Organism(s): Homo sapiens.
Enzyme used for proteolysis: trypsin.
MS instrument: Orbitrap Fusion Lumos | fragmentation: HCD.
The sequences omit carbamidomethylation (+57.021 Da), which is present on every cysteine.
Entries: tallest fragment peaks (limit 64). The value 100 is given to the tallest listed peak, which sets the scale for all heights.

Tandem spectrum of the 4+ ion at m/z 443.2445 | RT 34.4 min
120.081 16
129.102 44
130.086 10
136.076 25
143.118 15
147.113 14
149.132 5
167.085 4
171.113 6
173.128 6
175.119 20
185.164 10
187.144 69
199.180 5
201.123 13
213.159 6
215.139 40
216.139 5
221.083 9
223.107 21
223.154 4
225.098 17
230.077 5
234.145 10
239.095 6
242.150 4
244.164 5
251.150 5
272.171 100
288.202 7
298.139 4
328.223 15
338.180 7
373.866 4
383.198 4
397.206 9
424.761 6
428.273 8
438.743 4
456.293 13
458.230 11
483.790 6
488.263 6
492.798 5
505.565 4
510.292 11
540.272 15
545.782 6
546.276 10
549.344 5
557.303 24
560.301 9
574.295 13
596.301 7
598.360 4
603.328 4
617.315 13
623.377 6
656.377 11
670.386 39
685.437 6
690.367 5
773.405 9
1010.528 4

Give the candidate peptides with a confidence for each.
{"SHLKITDSAGHILYSK": "99%"}

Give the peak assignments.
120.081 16 ?
129.102 44 y1-H2O
130.086 10 y1-NH3
136.076 25 immonium Y
143.118 15 ?
147.113 14 y1
149.132 5 ?
167.085 4 ?
171.113 6 ?
173.128 6 ?
175.119 20 ?
185.164 10 ?
187.144 69 ?
199.180 5 ?
201.123 13 ?
213.159 6 ?
215.139 40 ?
216.139 5 ?
221.083 9 ?
223.107 21 ?
223.154 4 ?
225.098 17 b2
230.077 5 ?
234.145 10 y2
239.095 6 ?
242.150 4 ?
244.164 5 ?
251.150 5 ?
272.171 100 ?
288.202 7 ?
298.139 4 ?
328.223 15 ?
338.180 7 b3
373.866 4 ?
383.198 4 b11^3+
397.206 9 y3
424.761 6 ?
428.273 8 ?
438.743 4 precursor-H2O^4+
456.293 13 ?
458.230 11 ?
483.790 6 ?
488.263 6 y9^2+
492.798 5 ?
505.565 4 ?
510.292 11 y4
540.272 15 ?
545.782 6 y10^2+
546.276 10 ?
549.344 5 ?
557.303 24 ?
560.301 9 ?
574.295 13 b11^2+
596.301 7 y11^2+
598.360 4 ?
603.328 4 ?
617.315 13 ?
623.377 6 y5
656.377 11 ?
670.386 39 ?
685.437 6 ?
690.367 5 ?
773.405 9 ?
1010.528 4 b10

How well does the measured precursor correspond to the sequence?
The calculated value is m/z 443.2441, and the resulting error is +1.0 ppm.

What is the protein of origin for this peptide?
Transmembrane emp24 domain-containing protein 10 (TMED10, P49755), residues 72 to 87.

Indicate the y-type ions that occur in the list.
y1, y2, y3, y4, y5, y9, y10 and y11.